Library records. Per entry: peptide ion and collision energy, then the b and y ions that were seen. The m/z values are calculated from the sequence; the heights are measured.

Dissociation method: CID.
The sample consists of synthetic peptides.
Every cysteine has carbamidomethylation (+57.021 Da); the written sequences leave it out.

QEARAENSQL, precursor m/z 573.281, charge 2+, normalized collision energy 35
258.1085; 93 b2+
260.1605; 86 y2+
329.1456; 33 b3+
343.1668; 4 b6++
347.1925; 103 y3+
400.1883; 19 b7++
409.2118; 2 y7++
443.7043; 232 b8++
461.2354; 148 y4+
485.2467; 127 b4+
507.7336; 999 b9++
509.2516; 50 y9++
556.2838; 482 b5+
590.2780; 43 y5+
661.3151; 76 y6+
685.3264; 148 b6+
799.3693; 140 b7+
817.4163; 81 y7+
886.4013; 127 b8+
888.4534; 177 y8+
1014.4599; 20 b9+
1017.4960; 11 y9+

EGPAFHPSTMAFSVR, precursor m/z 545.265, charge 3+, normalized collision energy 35
175.1190; 72 y1+
181.1133; 1 y3++
187.0713; 14 b2+
254.6475; 90 y4++
274.1874; 50 y2+
284.1241; 22 b3+
290.1661; 94 y5++
320.1479; 3 b6++
355.6863; 155 y6++
361.2194; 334 y3+
368.6743; 10 b7++
406.2102; 33 y7++
412.1903; 12 b8++
498.2526; 130 y9++
502.2296; 50 b5+
508.2878; 999 y4+
528.2344; 328 b10++
563.7529; 125 b11++
566.7820; 77 y10++
579.3250; 783 y5+
637.2872; 32 b12++
639.2885; 56 b6+
640.3162; 615 y11++
675.8348; 65 y12++
710.3654; 177 y6+
724.3612; 120 y13++
730.3373; 15 b14++
736.3413; 5 b7+
752.8719; 15 y14++
811.4131; 43 y7+
823.3734; 11 b8+
898.4451; 6 y8+
924.4210; 5 b9+
995.4979; 32 y9+
1055.4615; 3 b10+
1126.4987; 5 b11+
1273.5670; 1 b12+
1360.5990; 1 b13+

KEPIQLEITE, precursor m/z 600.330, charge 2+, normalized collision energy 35
249.1081; 478 y2+
258.1448; 50 b2+
298.6738; 3 b5++
355.1976; 12 b3+
355.2158; 12 b6++
362.1922; 122 y3+
419.7371; 42 b7++
468.2816; 217 b4+
476.2791; 111 b8++
491.2348; 204 y4+
526.8030; 598 b9++
604.3188; 1 y5+
709.4243; 364 b6+
732.3774; 182 y6+
838.4669; 360 b7+
845.4615; 8 y7+
942.5142; 265 y8+
951.5510; 999 b8+
1052.5986; 414 b9+
1071.5569; 5 y9+

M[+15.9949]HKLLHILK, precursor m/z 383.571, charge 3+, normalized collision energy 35
143.0544; 13 b2++
147.1128; 260 y1+
187.1441; 36 y3++
207.1019; 50 b3++
255.6736; 325 y4++
260.1969; 125 y2+
263.6440; 35 b4++
285.1016; 162 b2+
312.2156; 99 y5++
320.1860; 154 b5++
368.7576; 341 y6++
373.2809; 346 y3+
388.7154; 48 b6++
413.1966; 160 b3+
432.8051; 286 y7++
445.2575; 684 b7++
501.7995; 999 b8++
510.3398; 676 y4+
526.2806; 107 b4+
623.4239; 61 y5+
639.3647; 94 b5+
736.5080; 62 y6+
776.4236; 16 b6+
889.5076; 11 b7+

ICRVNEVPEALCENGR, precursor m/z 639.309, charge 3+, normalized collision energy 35
232.1404; 14 y2+
238.1166; 1 y4++
265.1494; 1 b4++
274.1220; 5 b2+
318.1319; 24 y5++
322.1709; 6 b5++
346.1833; 60 y3+
374.6740; 25 y6++
386.6922; 61 b6++
410.1925; 16 y7++
430.2231; 12 b3+
436.2263; 215 b7++
474.7138; 4 y8++
475.2259; 103 y4+
484.7527; 25 b8++
523.2402; 999 y9++
529.2915; 18 b4+
549.2740; 71 b9++
572.7744; 52 y10++
584.7926; 287 b10++
635.2566; 33 y5+
637.2957; 1 y11++
643.3344; 6 b5+
694.3171; 6 y12++
721.3500; 163 b12++
743.8514; 2 y13++
748.3406; 144 y6+
772.3770; 105 b6+
785.8713; 83 b13++
819.3777; 81 y7+
821.9019; 8 y14++
842.8927; 57 b14++
871.4034; 723 b15++
871.4454; 723 b7+
901.9172; 12 y15++
948.4203; 34 y8+
968.4982; 2 b8+
1045.4731; 421 y9+
1097.5408; 17 b9+
1144.5415; 4 y10+
1168.5779; 24 b10+
1273.5841; 1 y11+
1281.6620; 15 b11+
1387.6271; 1 y12+
1441.6926; 1 b12+

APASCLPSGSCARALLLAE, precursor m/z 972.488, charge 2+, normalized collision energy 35
327.1663; 13 b4+
332.1816; 13 y3+
445.2657; 38 y4+
487.1969; 27 b5+
552.2975; 2 y10++
558.3497; 11 y5+
600.2810; 231 b6+
624.3243; 3 y12++
629.3868; 14 y6+
658.2977; 54 b13++
672.8506; 15 y13++
697.3338; 22 b7+
729.3927; 33 y14++
750.3583; 138 b15++
784.3658; 79 b8+
785.4880; 83 y7+
806.9003; 584 b16++
809.4080; 20 y15++
841.3873; 80 b9+
852.9240; 44 y16++
856.5251; 59 y8+
863.4424; 942 b17++
888.4426; 30 y17++
898.9609; 815 b18++
928.4193; 72 b10+
936.9689; 111 y18++
1016.5557; 55 y9+
1088.4500; 15 b11+
1103.5878; 46 y10+
1159.4871; 28 b12+
1160.6093; 77 y11+
1247.6412; 51 y12+
1315.5881; 60 b13+
1344.6940; 999 y13+
1386.6252; 38 b14+
1457.7781; 102 y14+
1499.7094; 141 b15+
1612.7935; 61 b16+
1617.8087; 29 y15+
1704.8407; 14 y16+
1725.8774; 1 b17+
1775.8778; 16 y17+

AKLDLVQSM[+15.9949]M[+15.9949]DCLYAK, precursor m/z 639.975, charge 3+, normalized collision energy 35
200.1394; 72 b2+
218.1499; 119 y2+
271.1708; 11 b5++
313.2234; 36 b3+
320.7050; 16 b6++
381.2133; 273 y3+
384.7343; 29 b7++
385.1811; 310 y6++
428.2504; 170 b4+
458.6988; 144 y7++
494.2973; 127 y4+
501.7681; 71 b9++
532.2165; 290 y8++
541.3344; 358 b5+
575.7325; 999 y9++
640.4028; 12 b6+
654.3279; 183 y5+
689.2960; 540 y11++
712.8146; 60 b12++
745.8380; 186 y12++
768.4614; 399 b7+
769.3549; 515 y6+
769.3566; 515 b13++
803.3515; 102 y13++
850.8882; 360 b14++
855.4935; 103 b8+
859.8936; 159 y14++
886.4068; 256 b15++
916.3903; 342 y7+
923.9410; 14 y15++
1002.5289; 71 b9+
1063.4257; 75 y8+
1149.5642; 27 b10+
1150.4578; 221 y9+
1264.5912; 5 b11+
1278.5164; 18 y10+
1537.7059; 1 b13+